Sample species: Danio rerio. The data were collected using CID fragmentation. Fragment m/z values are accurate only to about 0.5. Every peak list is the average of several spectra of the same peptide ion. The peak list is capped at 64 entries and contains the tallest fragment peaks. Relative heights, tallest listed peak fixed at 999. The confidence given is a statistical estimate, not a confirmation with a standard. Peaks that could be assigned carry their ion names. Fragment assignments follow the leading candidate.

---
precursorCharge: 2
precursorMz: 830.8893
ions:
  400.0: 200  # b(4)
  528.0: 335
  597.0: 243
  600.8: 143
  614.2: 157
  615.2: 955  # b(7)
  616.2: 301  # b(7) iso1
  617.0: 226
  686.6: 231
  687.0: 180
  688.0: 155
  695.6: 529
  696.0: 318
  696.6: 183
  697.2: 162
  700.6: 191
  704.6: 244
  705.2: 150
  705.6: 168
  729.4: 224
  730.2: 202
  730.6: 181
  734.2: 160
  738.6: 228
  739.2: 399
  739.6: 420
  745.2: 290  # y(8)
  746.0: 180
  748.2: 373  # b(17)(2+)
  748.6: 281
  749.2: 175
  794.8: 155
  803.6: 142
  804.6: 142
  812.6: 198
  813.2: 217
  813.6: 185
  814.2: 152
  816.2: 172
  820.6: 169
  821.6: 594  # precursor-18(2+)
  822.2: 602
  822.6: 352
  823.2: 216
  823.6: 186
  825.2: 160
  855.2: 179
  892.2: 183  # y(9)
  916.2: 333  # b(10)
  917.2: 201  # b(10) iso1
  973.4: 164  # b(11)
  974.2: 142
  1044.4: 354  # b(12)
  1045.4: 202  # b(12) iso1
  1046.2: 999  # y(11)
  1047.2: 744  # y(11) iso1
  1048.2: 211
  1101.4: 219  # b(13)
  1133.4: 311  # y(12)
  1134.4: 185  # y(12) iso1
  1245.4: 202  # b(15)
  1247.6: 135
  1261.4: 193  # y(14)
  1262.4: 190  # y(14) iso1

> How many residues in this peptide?
Peptide length = 18 residues.

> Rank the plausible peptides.
RSGVGASPGFGAGGSYSF - 99%